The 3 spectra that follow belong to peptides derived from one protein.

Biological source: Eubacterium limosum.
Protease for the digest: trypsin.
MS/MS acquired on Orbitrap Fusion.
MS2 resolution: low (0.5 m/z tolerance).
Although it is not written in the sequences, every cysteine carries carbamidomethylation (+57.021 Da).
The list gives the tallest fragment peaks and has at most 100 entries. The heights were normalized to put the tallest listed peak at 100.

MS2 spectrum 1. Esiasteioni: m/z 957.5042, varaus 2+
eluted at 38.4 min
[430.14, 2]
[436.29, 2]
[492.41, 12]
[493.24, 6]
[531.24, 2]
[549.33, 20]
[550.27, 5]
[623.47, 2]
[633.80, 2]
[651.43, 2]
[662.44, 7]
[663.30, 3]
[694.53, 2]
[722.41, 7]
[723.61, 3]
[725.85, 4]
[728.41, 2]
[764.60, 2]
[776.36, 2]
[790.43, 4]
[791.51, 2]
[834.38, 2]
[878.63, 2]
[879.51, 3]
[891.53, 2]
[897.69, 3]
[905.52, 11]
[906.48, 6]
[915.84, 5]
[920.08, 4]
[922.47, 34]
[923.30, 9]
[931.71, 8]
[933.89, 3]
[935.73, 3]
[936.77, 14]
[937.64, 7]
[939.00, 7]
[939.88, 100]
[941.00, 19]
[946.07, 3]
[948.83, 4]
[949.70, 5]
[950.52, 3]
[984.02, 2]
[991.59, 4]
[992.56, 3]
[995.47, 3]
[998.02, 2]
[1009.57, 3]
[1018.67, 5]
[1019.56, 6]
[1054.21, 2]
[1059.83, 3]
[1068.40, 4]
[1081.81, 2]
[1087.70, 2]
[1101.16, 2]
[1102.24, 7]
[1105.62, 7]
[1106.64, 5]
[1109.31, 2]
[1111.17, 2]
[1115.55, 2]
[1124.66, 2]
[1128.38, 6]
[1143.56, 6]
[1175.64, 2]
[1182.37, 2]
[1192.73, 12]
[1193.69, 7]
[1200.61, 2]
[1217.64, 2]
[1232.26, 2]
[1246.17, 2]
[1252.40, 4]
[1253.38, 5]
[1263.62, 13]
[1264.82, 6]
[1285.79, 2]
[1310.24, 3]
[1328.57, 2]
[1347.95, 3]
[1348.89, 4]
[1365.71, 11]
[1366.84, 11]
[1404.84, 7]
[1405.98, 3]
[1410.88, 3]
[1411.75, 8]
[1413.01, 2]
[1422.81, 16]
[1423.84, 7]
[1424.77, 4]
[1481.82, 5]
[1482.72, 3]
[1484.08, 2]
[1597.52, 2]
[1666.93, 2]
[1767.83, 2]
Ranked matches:
1) YGLVAFASSLDQIGPFTK (99%)
Peak assignments: y4 492.41; y5 549.33; y5 isotope 550.27; b6 651.43; y6 662.44; y6 isotope 663.30; b7 722.41; b7 isotope 723.61; y7 790.43; y8 905.52; y8 isotope 906.48; b10-H2O 991.59; b10 1009.57; y9 1018.67; y10-H2O 1087.70; y10 1105.62; b11 1124.66; y11-NH3 1175.64; y11 1192.73; y11 isotope 1193.69; y12 1263.62; y12 isotope 1264.82; b13 1365.71; b13 isotope 1366.84; b14-H2O 1404.84; b14-H2O isotope 1405.98; y13 1410.88; b14 1422.81; b14 isotope 1423.84; y14 1481.82; y14 isotope 1482.72; b16 1666.93; b17 1767.83

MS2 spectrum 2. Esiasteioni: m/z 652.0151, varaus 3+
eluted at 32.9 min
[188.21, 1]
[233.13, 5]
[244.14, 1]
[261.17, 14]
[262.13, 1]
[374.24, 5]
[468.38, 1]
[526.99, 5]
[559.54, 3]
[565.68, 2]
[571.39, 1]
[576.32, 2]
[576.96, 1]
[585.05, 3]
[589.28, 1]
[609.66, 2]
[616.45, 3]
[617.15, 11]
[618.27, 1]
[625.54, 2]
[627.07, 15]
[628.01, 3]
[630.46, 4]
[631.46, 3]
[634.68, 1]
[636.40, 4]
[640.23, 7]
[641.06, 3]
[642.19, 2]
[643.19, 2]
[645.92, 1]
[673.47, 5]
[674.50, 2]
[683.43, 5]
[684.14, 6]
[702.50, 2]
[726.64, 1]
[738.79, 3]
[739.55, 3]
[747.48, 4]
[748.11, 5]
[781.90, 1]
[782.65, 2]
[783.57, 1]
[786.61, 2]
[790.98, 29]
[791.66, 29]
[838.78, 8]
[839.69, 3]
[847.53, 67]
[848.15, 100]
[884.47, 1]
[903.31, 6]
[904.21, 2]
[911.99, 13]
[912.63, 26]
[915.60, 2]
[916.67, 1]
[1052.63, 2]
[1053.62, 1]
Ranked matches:
1) MELSQLTVHEINGLIEK (99%)
Peak assignments: a2 233.13; b2 261.17; b3 374.24; y9 2+ 526.99; y5 559.54; b10 2+ 585.05; y11 2+ 627.07; y6 673.47; y6 isotope 674.50; y12 2+ 683.43; y13 2+ 747.48; y14 2+ 790.98; y15 2+ 847.53; y16 2+ 911.99

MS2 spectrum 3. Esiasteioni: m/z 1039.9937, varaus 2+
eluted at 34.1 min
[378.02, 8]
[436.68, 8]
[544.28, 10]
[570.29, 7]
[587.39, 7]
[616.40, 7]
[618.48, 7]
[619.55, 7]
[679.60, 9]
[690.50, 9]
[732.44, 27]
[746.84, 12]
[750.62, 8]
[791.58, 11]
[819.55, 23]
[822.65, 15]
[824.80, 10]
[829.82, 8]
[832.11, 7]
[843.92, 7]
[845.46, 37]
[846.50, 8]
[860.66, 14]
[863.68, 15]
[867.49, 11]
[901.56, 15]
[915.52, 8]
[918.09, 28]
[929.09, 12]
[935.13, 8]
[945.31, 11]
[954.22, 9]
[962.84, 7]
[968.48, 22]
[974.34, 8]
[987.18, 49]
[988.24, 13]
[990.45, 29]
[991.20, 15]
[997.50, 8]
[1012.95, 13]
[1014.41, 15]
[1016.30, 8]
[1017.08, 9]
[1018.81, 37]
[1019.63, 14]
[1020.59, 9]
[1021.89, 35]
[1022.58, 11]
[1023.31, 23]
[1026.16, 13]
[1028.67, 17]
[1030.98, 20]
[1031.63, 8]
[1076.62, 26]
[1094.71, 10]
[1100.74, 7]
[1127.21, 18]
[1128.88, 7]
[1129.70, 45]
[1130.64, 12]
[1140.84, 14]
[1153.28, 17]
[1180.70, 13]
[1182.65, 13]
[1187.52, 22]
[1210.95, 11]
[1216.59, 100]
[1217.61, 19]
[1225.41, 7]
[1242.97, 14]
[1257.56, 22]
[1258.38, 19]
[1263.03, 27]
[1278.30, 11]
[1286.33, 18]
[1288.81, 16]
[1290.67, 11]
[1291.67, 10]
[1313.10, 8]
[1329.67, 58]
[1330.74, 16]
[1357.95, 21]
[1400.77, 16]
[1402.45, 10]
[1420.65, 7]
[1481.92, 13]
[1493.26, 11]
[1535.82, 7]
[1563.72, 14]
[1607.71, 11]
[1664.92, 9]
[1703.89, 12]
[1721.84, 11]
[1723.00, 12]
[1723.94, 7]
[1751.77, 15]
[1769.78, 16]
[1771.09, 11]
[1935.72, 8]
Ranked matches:
1) IMLGTYALSSGYYDAYYK (99%)
Peak assignments: y4 544.28; b6 679.60; b7-H2O 732.44; b7 750.62; y6 822.65; b8-H2O 845.46; b8-H2O isotope 846.50; b8 863.68; y16 2+ 918.09; y7-NH3 968.48; p-H2O 2+ 1030.98; b11-H2O 1076.62; b11 1094.71; y9 1129.70; y9 isotope 1130.64; y10 1216.59; y10 isotope 1217.61; b12 1257.56; b12 isotope 1258.38; y11 1329.67; y11 isotope 1330.74; y12 1400.77; b13 1420.65; b14 1535.82; y13 1563.72; y14 1664.92; y15-H2O 1703.89; y15 1721.84; y15 isotope 1723.00; b16-H2O 1751.77; b16 1769.78

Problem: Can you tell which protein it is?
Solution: Glutamyl-tRNA(Gln) amidotransferase subunit A (gatA, A0AAC9QVC8).

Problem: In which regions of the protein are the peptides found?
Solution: MELSQLTVHEINGLIEK (1-17), YGLVAFASSLDQIGPFTK (201-218), IMLGTYALSSGYYDAYYK (359-376).

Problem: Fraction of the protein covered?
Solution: 11% (53 of 487 residues).